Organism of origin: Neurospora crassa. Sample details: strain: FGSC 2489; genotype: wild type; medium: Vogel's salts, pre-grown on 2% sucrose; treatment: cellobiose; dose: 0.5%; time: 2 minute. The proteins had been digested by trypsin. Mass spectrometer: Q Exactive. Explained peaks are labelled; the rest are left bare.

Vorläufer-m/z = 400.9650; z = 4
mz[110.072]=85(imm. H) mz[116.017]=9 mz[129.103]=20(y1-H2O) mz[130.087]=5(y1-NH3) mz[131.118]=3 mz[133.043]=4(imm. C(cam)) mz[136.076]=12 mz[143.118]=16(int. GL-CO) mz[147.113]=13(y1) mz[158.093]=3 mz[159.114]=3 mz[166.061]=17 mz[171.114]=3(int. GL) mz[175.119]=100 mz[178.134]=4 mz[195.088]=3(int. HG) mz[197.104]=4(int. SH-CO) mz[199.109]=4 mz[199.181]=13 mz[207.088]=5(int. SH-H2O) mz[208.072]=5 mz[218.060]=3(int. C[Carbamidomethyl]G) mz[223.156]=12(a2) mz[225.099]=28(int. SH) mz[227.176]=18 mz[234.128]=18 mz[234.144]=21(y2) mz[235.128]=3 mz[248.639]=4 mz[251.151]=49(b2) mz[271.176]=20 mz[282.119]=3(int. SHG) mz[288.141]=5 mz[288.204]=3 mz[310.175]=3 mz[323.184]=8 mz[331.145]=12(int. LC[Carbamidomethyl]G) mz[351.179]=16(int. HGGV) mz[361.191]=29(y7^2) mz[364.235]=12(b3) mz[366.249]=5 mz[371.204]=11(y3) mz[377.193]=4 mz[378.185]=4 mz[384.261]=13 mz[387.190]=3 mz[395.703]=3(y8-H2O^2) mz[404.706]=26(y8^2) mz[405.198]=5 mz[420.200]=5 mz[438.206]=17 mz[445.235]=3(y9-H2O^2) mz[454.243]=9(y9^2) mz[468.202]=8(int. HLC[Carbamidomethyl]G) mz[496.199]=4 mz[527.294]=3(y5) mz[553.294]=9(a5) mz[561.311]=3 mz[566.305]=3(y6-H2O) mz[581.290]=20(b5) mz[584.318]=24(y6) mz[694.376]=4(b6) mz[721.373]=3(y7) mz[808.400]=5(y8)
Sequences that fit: {"LHLC[Carbamidomethyl]GLVSHGGVHSK": "very high"}
Elemental formula: C69H113N23O19S
Theoretical neutral mass: 1599.8304 Da
Precursor mass error: +0.3 ppm
Matched intensity: 60%
Bonds covered: 11 of 14
Organism: Neurospora crassa
Residues whose order the peaks leave open: L1-H2, C4-G5, G11-V12